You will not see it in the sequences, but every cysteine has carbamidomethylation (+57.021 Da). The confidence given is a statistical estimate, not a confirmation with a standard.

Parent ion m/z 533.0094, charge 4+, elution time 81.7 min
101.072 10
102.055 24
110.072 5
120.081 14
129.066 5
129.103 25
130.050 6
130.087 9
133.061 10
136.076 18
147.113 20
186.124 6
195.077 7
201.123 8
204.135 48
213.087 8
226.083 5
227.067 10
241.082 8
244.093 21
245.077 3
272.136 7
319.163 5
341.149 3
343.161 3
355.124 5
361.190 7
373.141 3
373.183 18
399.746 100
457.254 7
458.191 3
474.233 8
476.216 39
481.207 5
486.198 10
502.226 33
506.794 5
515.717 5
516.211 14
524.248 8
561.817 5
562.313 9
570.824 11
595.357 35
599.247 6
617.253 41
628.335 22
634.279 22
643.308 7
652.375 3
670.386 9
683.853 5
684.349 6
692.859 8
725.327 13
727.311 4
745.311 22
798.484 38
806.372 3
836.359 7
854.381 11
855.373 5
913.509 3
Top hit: RDTEDQEDQVDPRLIDGK [high]
PTMs: none; Formula: C86H141N27O36; Precursor mass error: +2.5 ppm; Share of listed intensity explained: 69%; Species: Homo sapiens; Observed mass: 2128.008 Da
Peak identities:
101.072 10 Imm-Q
102.055 24 Imm-E
110.072 5 ?
120.081 14 ?
129.066 5 ?
129.103 25 y1-H2O
130.050 6 ?
130.087 9 y1-NH3
133.061 10 ?
136.076 18 ?
147.113 20 y1
186.124 6 y2-H2O
195.077 7 ?
201.123 8 ?
204.135 48 y2
213.087 8 int(DP)
226.083 5 ?
227.067 10 int(ED-H2O)
241.082 8 ?
244.093 21 int(DQ)
245.077 3 int(ED)
272.136 7 b2
319.163 5 y3
341.149 3 ?
343.161 3 int(DQV)
355.124 5 ?
361.190 7 ?
373.141 3 ?
373.183 18 b3
399.746 100 y7++
457.254 7 y8++
458.191 3 int(DQVD)
474.233 8 a4
476.216 39 ?
481.207 5 ?
486.198 10 ?
502.226 33 b4
506.794 5 y9++
515.717 5 ?
516.211 14 ?
524.248 8 ?
561.817 5 y10-H2O++
562.313 9 y10-NH3++
570.824 11 y10++
595.357 35 int(PRLID)
599.247 6 b5-H2O
617.253 41 b5
628.335 22 y11++
634.279 22 ?
643.308 7 ?
652.375 3 int(PRLIDG)
670.386 9 ?
683.853 5 y12-H2O++
684.349 6 y12-NH3++
692.859 8 y12++
725.327 13 ?
727.311 4 ?
745.311 22 b6
798.484 38 y7
806.372 3 ?
836.359 7 ?
854.381 11 ?
855.373 5 ?
913.509 3 y8

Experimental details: Derived from Homo sapiens. The sample: method: Q Exactive, LC-MS/MS. Protease used: trypsin. Fragmentation type: HCD.